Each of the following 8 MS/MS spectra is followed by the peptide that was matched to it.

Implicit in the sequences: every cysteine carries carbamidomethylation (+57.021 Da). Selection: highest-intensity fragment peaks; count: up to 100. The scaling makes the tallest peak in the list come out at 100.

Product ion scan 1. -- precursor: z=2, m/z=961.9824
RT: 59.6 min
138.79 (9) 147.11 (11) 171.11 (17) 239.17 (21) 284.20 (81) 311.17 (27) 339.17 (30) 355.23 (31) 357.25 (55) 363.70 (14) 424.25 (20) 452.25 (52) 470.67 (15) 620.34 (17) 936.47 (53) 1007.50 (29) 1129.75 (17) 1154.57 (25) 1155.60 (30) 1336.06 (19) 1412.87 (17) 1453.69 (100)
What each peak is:
* 147.11 = y1
* 357.25 = y3
* 936.47 = y8
* 1007.50 = y9
* 1154.57 = y10
* 1453.69 = y13
* 171.11 = b2
* 284.20 = b3
* 355.23 = b4
* 452.25 = b5-H2O
* 620.34 = b7-H2O
Peptide candidates:
- GLLAN(+0.98)PAMFAGYEETPLK, 90%
- GLLANPAMFAGYEETPLK at M+1, 10%
Modified residues: deamidation on N5
Elemental formula: C88H135N19O27S
Calculated mass: 1921.9496 Da
Precursor mass error: +0.4 ppm
Backbone bonds with an ion: 9 of 17
Species: Homo sapiens

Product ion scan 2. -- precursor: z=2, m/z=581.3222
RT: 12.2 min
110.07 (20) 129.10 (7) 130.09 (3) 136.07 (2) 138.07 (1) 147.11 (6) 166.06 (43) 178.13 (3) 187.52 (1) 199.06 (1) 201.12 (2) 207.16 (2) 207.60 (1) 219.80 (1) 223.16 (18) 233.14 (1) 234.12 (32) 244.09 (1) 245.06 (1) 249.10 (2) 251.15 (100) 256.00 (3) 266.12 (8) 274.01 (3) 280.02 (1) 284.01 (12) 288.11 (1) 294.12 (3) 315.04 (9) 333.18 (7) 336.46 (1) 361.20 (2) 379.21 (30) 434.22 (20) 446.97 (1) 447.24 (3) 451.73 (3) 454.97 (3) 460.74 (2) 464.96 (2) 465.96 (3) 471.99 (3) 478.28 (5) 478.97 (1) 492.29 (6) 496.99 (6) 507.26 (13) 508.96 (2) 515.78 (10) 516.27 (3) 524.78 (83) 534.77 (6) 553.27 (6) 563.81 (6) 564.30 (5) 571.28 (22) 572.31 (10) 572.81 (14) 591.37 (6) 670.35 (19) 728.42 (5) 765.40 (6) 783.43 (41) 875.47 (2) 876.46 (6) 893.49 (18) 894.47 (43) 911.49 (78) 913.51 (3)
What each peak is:
* 147.11 = y1
* 333.18 = y3
* 434.22 = y4
* 571.28 = y5
* 670.35 = y6
* 783.43 = y7
* 911.49 = y8
* 524.78 = y9 2+
* 251.15 = b2
* 379.21 = b3
* 492.29 = b4
* 591.37 = b5
* 728.42 = b6
* 129.10 = y1-H2O
* 130.09 = y1-NH3
* 553.27 = y5-H2O
* 893.49 = y8-H2O
* 894.47 = y8-NH3
* 447.24 = y8-H2O 2+
* 233.14 = b2-H2O
* 361.20 = b3-H2O
* 223.16 = a2
* 572.81 = precursor-NH3 2+
* 266.12 = internal HQ
* 478.28 = internal HQLV
* 110.07 = immonium H
Peptide candidates:
- IHQLVHTGEK, 99%
Modified residues: none
Elemental formula: C51H84N16O15
Calculated mass: 1160.6302 Da
Precursor mass error: -0.3 ppm
Backbone bonds with an ion: 8 of 9
Species: Homo sapiens

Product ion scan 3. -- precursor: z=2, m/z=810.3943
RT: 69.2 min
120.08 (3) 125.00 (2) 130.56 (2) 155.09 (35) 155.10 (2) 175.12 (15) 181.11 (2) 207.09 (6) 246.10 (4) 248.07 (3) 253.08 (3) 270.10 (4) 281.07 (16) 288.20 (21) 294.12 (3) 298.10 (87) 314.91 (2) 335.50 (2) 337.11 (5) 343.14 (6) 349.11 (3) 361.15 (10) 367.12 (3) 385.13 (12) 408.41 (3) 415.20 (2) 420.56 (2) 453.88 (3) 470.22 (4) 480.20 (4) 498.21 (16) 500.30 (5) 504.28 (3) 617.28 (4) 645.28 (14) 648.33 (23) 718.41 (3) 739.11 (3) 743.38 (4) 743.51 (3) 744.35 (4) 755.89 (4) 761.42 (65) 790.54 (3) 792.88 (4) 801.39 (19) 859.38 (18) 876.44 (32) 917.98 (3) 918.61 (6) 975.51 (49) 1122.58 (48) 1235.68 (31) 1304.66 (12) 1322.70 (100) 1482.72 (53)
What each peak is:
* 175.12 = y1
* 288.20 = y2
* 504.28 = y4
* 648.33 = y6
* 761.42 = y7
* 876.44 = y8
* 975.51 = y9
* 1122.58 = y10
* 1322.70 = y12
* 1482.72 = y13
* 298.10 = b2
* 385.13 = b3
* 498.21 = b4
* 645.28 = b5
* 744.35 = b6
* 859.38 = b7
* 367.12 = b3-H2O
* 480.20 = b4-H2O
* 270.10 = a2
* 470.22 = a4
* 617.28 = a5
* 801.39 = precursor-H2O 2+
* 248.07 = internal CS
* 343.14 = internal CSL-H2O
* 361.15 = internal CSL
* 120.08 = immonium F
Peptide candidates:
- HCSLFVDLGSSELR, 99%
Modified residues: only the fixed ones
Elemental formula: C69H110N20O23S
Calculated mass: 1618.7773 Da
Precursor mass error: -2.0 ppm
Backbone bonds with an ion: 11 of 13
Species: Homo sapiens

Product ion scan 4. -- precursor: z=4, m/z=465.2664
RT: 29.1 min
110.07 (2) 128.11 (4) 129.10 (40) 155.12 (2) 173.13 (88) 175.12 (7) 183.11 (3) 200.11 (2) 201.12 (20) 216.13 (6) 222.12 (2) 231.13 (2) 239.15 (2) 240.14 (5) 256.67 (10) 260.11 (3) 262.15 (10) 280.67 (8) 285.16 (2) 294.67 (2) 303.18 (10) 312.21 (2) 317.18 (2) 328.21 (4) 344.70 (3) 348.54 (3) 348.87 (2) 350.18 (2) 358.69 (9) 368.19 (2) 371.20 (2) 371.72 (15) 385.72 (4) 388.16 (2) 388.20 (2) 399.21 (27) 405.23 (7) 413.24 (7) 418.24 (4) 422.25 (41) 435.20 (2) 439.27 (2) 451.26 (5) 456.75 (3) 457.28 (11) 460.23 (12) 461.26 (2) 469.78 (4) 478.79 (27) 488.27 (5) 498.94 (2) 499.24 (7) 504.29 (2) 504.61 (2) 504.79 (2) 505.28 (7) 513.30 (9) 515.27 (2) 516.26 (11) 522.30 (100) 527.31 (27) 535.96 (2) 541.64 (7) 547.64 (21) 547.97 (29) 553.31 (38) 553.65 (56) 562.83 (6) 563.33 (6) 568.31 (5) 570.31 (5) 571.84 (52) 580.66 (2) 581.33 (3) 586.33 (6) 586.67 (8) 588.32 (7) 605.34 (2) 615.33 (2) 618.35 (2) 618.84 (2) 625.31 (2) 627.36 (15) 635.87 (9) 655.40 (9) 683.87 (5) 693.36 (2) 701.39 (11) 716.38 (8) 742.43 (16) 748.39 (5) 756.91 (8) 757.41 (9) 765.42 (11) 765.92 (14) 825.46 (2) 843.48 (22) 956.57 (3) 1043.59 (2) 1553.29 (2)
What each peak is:
* 175.12 = y1
* 262.15 = y2
* 399.21 = y3
* 200.11 = y3 2+
* 527.31 = y4
* 655.40 = y5
* 328.21 = y5 2+
* 742.43 = y6
* 371.72 = y6 2+
* 843.48 = y7
* 422.25 = y7 2+
* 956.57 = y8
* 478.79 = y8 2+
* 1043.59 = y9
* 522.30 = y9 2+
* 571.84 = y10 2+
* 635.87 = y11 2+
* 701.39 = y12 2+
* 765.42 = y13 2+
* 553.31 = y14 3+
* 586.33 = y15 3+
* 201.12 = b2
* 457.28 = b4
* 588.32 = b5
* 294.67 = b5 2+
* 716.38 = b6
* 358.69 = b6 2+
* 413.24 = y7-H2O 2+
* 469.78 = y8-H2O 2+
* 513.30 = y9-H2O 2+
* 562.83 = y10-H2O 2+
* 627.36 = y11-NH3 2+
* 756.91 = y13-NH3 2+
* 183.11 = b2-H2O
* 439.27 = b4-H2O
* 570.31 = b5-H2O
* 350.18 = b6-NH3 2+
* 173.13 = a2
* 216.13 = internal SK
* 260.11 = internal QM
* 317.18 = internal TSK
* 388.20 = internal KQM
* 516.26 = internal KQMQ
* 110.07 = immonium H
* 553.65 = y14 3+ iso1
* 563.33 = y10-H2O 2+ iso1
* 586.67 = y15 3+ iso1
* 757.41 = y13-NH3 2+ iso1
* 765.92 = y13 2+ iso1
Peptide candidates:
- TVKQMQVSLTSKKHSR, 99%
Modified residues: none
Elemental formula: C78H140N26O24S
Calculated mass: 1857.0255 Da
Precursor mass error: +5.9 ppm
Backbone bonds with an ion: 15 of 15
Species: Homo sapiens

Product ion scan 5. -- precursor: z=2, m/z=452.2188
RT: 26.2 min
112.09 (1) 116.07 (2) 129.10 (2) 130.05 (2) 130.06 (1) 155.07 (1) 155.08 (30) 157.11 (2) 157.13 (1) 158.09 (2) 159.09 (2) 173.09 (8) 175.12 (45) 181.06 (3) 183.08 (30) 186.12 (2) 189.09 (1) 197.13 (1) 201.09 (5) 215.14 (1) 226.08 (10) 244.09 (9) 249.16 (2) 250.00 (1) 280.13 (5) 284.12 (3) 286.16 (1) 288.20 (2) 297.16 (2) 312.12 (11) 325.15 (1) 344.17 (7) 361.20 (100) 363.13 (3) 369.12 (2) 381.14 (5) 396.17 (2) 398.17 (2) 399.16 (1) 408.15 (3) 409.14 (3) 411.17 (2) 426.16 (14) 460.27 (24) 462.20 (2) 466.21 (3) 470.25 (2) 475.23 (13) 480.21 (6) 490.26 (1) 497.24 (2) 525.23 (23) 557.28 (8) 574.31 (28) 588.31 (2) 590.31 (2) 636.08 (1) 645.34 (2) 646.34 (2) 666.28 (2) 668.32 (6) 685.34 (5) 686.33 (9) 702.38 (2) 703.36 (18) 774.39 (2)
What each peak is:
* 175.12 = y1
* 361.20 = y2
* 460.27 = y3
* 574.31 = y4
* 703.36 = y5
* 774.39 = y6
* 201.09 = b2
* 157.11 = y1-H2O
* 158.09 = y1-NH3
* 344.17 = y2-NH3
* 557.28 = y4-NH3
* 685.34 = y5-H2O
* 686.33 = y5-NH3
* 183.08 = b2-H2O
* 312.12 = b3-H2O
* 426.16 = b4-H2O
* 525.23 = b5-H2O
* 173.09 = a2
* 226.08 = internal EN-H2O
* 244.09 = internal EN
* 286.16 = internal VW
* 112.09 = immonium R-NH3
* 159.09 = immonium W
Peptide candidates:
- EAENVWR, 99%
Modified residues: none
Elemental formula: C39H58N12O13
Calculated mass: 902.4246 Da
Precursor mass error: -1.8 ppm
Backbone bonds with an ion: 6 of 6
Species: Homo sapiens

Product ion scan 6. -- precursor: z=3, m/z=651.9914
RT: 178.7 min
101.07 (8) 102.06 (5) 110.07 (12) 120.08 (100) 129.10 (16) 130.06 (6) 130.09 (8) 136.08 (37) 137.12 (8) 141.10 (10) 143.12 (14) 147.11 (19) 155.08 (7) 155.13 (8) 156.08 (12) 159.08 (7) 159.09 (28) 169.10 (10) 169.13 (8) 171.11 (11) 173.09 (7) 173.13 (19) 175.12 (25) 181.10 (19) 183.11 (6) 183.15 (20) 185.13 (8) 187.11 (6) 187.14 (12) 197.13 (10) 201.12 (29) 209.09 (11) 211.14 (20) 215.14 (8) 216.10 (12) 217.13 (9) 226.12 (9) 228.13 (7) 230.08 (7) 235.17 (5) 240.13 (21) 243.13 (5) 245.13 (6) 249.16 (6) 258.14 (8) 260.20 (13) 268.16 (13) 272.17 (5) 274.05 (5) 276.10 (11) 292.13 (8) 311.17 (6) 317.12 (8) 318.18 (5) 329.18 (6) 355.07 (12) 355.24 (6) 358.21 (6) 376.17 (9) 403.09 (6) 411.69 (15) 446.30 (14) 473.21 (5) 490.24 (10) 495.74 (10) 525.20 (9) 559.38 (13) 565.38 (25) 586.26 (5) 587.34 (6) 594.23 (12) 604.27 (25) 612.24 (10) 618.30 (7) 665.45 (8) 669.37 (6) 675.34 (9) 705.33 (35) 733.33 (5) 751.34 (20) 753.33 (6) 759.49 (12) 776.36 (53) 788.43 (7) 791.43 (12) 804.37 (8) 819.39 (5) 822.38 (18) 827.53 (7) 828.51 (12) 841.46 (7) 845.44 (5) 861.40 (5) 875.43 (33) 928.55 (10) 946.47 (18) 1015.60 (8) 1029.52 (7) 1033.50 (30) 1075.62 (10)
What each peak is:
* 175.12 = y1
* 490.24 = y3
* 618.30 = y4
* 705.33 = y5
* 776.36 = y6
* 875.43 = y7
* 946.47 = y8
* 1033.50 = y9
* 276.10 = b2
* 604.27 = b6
* 751.34 = b7
* 822.38 = b8
* 473.21 = y3-NH3
* 586.26 = b6-H2O
* 733.33 = b7-H2O
* 804.37 = b8-H2O
* 240.13 = internal SVA-H2O
* 258.14 = internal SVA
* 318.18 = internal FAV
* 329.18 = internal SVAA
* 101.07 = immonium Q
* 102.06 = immonium E
* 120.08 = immonium F
* 159.09 = immonium W
Peptide candidates:
- M(+15.99)QSVAAFAVSAVASQWER, 99%
Modified residues: oxidation on M1
Elemental formula: C85H132N24O27S
Calculated mass: 1952.9414 Da
Precursor mass error: +5.6 ppm
Backbone bonds with an ion: 12 of 17
Species: Homo sapiens

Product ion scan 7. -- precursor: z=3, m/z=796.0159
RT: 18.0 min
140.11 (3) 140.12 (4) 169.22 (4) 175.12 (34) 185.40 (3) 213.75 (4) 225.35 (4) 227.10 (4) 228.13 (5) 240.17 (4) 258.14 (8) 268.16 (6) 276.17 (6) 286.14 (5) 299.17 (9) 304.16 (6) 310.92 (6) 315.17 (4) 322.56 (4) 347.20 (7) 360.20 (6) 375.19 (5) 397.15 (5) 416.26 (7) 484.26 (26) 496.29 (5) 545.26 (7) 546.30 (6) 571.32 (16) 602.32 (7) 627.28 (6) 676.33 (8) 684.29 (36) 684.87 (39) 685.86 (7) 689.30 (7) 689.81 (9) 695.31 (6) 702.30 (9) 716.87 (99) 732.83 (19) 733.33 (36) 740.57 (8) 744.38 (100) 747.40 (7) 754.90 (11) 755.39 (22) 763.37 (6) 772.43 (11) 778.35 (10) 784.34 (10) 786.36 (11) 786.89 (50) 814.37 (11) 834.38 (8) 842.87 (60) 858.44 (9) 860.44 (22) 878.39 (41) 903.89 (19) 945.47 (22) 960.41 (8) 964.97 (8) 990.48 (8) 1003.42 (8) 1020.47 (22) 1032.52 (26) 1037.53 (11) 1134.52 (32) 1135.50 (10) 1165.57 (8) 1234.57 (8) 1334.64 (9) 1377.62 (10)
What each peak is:
* 175.12 = y1
* 276.17 = y2
* 347.20 = y3
* 484.26 = y4
* 858.44 = y8
* 945.47 = y9
* 1377.62 = y13
* 732.83 = y14 2+
* 814.37 = y15 2+
* 842.87 = y16 2+
* 878.39 = y17 2+
* 702.30 = b8
* 1135.50 = y23-NH3 2+
* 684.29 = b8-H2O
Peptide candidates:
- (+42.01)-GSGGSDKAGYSTDESSSSSLHATR, 98%
Modified residues: acetylation on the N-terminus
Elemental formula: C94H148N30O43
Calculated mass: 2385.0317 Da
Precursor mass error: -2.4 ppm
Backbone bonds with an ion: 11 of 23
Species: Homo sapiens

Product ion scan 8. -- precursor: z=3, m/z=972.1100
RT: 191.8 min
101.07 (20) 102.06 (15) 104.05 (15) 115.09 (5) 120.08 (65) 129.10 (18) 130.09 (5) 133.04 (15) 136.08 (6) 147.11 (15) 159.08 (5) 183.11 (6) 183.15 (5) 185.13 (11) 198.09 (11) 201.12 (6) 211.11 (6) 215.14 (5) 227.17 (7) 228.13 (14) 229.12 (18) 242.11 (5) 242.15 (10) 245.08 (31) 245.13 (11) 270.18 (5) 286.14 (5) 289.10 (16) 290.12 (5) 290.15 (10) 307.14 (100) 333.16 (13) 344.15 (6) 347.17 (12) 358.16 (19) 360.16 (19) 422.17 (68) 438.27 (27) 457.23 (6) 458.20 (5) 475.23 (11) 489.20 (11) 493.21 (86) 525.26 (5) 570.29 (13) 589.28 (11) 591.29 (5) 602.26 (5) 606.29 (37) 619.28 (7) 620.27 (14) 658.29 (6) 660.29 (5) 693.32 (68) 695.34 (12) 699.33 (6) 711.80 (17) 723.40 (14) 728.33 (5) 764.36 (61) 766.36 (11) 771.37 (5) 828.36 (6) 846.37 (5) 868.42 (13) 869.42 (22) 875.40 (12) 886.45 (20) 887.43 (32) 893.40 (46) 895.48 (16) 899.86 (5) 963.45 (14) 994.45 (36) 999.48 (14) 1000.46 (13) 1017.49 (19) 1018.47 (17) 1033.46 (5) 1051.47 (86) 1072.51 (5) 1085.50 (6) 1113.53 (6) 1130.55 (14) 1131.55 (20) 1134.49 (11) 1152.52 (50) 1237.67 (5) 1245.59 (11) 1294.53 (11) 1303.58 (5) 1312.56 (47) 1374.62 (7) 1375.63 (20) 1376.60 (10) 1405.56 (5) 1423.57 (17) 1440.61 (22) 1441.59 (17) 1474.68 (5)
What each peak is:
* 147.11 = y1
* 307.14 = y2
* 422.17 = y3
* 493.21 = y4
* 606.29 = y5
* 693.32 = y6
* 764.36 = y7
* 893.40 = y8
* 994.45 = y9
* 1051.47 = y10
* 1152.52 = y11
* 1312.56 = y12
* 1440.61 = y13
* 290.15 = b3
* 347.17 = b4
* 475.23 = b5
* 619.28 = b7
* 886.45 = b10
* 1017.49 = b11
* 1245.59 = b13
* 1374.62 = b14
* 129.10 = y1-H2O
* 130.09 = y1-NH3
* 290.12 = y2-NH3
* 875.40 = y8-H2O
* 1033.46 = y10-H2O
* 1294.53 = y12-H2O
* 1423.57 = y13-NH3
* 711.80 = y13-H2O 2+
* 1303.58 = y25-H2O 2+
* 458.20 = b5-NH3
* 602.26 = b7-NH3
* 658.29 = b8-H2O
* 868.42 = b10-H2O
* 869.42 = b10-NH3
* 999.48 = b11-H2O
* 1000.46 = b11-NH3
* 1113.53 = b12-NH3
* 115.09 = a2
* 591.29 = a7
* 159.08 = internal TG
* 183.11 = internal SL-H2O
* 185.13 = internal LA
* 201.12 = internal SL
* 228.13 = internal VQ
* 229.12 = internal LD
* 242.11 = internal SGP
* 245.08 = internal DE
* 245.13 = internal IM
* 289.10 = internal QC
* 333.16 = internal FGQ
* 344.15 = internal DEV
* 358.16 = internal LDE
* 360.16 = internal MLD
* 457.23 = internal LDEV
* 489.20 = internal MLDE
* 101.07 = immonium Q
* 102.06 = immonium E
* 104.05 = immonium M
* 120.08 = immonium F
* 133.04 = immonium C(cam)
* 1375.63 = b14 iso1
Peptide candidates:
- AAFGQGSGPIMLDEVQCTGTEASLADCK at M+1, 90%
Modified residues: only the fixed ones
Elemental formula: C120H193N33O45S3
Calculated mass: 2912.2990 Da
Backbone bonds with an ion: 21 of 27
Species: Homo sapiens

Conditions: Organism(s): Homo sapiens. The proteins had been digested by trypsin. Fragmentation | HCD.